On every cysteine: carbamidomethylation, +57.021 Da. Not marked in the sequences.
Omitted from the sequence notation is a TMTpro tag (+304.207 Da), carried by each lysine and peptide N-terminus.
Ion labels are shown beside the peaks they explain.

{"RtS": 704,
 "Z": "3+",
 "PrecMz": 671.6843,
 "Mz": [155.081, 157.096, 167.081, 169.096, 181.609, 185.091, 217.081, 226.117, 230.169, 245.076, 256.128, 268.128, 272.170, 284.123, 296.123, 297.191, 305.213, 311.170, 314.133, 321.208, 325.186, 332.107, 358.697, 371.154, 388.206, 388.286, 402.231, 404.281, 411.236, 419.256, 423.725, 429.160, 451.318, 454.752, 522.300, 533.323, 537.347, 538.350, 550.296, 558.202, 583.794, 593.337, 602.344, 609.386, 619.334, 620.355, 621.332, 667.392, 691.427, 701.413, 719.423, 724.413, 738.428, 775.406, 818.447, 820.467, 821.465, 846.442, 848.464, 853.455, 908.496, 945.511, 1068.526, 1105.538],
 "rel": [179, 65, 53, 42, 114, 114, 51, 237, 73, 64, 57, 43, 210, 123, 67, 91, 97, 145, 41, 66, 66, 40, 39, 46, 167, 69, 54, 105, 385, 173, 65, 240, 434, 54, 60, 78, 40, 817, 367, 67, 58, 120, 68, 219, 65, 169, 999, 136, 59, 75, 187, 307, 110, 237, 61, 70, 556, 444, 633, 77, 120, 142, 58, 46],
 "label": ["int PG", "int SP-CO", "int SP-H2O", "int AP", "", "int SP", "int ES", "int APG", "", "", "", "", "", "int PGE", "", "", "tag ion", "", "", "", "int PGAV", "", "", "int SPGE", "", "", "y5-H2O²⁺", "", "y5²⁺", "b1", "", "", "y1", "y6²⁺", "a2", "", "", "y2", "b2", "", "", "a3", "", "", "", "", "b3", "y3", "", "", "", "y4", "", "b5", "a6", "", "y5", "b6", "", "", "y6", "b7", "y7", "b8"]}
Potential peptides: {"NMAPGAVCSPGESK": "99%"}
Calculated mass: 2012.0316 Da | Precursor mass error: -0.3 ppm | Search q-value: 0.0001 | Taxon: Homo sapiens | Precursor neutral mass: 2012.031 Da | Order not fixed by the main ion series: P4-G5

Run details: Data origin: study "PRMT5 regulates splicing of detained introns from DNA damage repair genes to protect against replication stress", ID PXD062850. In terms of species, the sample is from Homo sapiens. Sample details: material: Merkel cell carcinoma cells. Proteins were subjected to digestion with trypsin. These are HCD spectra acquired on Orbitrap Eclipse.